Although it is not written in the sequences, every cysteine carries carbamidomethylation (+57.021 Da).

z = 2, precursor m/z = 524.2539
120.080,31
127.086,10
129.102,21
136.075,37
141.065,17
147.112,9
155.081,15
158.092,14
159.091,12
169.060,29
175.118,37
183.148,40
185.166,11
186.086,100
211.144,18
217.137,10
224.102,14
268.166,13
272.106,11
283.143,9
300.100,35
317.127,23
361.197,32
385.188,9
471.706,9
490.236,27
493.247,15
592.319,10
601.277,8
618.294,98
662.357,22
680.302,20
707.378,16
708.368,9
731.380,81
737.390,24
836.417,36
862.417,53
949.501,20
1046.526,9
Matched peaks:
175.118: y1
361.197: y2
490.236: y3
618.294: y4
731.380: y5
862.417: y6
186.086: b2
317.127: b3
601.277: y4-NH3
169.060: b2-NH3
300.100: b3-NH3
158.092: a2
159.091: W immonium
Likeliest peptide: ANMLQEWR
Certainty: 99%
Taxon: Caenorhabditis elegans | Measured neutral mass: 1046.493 Da | Residues whose order the peaks leave open: A1-N2

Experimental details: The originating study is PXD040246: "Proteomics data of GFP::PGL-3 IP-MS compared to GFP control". Sample source (organism): Caenorhabditis elegans. Peptides were generated by digestion with trypsin. Precursors were fragmented using HCD; instrument: Orbitrap Exploris 480.